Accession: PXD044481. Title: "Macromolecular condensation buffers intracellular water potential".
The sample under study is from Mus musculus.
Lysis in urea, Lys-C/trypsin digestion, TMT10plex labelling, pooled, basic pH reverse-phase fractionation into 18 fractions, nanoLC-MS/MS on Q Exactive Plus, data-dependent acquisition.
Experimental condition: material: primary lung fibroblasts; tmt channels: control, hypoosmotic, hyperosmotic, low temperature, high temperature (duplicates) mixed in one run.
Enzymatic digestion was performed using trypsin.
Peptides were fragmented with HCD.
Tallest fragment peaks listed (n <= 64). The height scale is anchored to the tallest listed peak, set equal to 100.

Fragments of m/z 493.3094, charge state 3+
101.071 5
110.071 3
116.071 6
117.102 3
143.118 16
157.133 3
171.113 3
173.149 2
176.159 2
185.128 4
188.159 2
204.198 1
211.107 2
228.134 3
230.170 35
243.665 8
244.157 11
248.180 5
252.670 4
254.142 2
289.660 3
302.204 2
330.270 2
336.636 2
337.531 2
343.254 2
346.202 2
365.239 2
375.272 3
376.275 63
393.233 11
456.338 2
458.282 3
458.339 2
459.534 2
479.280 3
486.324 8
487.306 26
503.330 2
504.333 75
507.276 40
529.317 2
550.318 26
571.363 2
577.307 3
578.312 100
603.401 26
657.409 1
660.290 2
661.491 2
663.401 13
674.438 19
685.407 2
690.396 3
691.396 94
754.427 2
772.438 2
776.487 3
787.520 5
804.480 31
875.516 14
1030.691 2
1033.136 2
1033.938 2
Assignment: (tmt)-YNALLAVQK(tmt)
Chance of being right: 0.99
Mods: a TMT 6/10/11-plex tag on the N-terminus and a TMT 6/10/11-plex tag on K9
Monoisotopic mass: 1476.9070 Da
Share of listed intensity explained: 88%
Backbone bonds with an ion: 8 of 8
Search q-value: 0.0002
Species: Mus musculus
Measured neutral mass: 1476.906 Da
Fragment annotation: 101.071 (imm Q), 143.118 (int(AV-CO)), 157.133 (int(AL-CO)), 171.113 (int(AV)), 185.128 (int(AL)), 228.134 (int(VQ)), 230.170 (whole tag), 244.157 (y2-NH3++), 252.670 (y2++), 302.204 (y3++), 365.239 (a1+), 376.275 (y1+), 393.233 (b1+), 479.280 (a2+), 486.324 (y7++), 487.306 (precursor-H2O+++), 504.333 (y2+), 507.276 (b2+), 550.318 (a3+), 578.312 (b3+), 603.401 (y3+), 657.409 (y4-NH3+), 663.401 (a4+), 674.438 (y4+), 691.396 (b4+), 776.487 (a5+), 787.520 (y5+), 804.480 (b5+), 875.516 (b6+)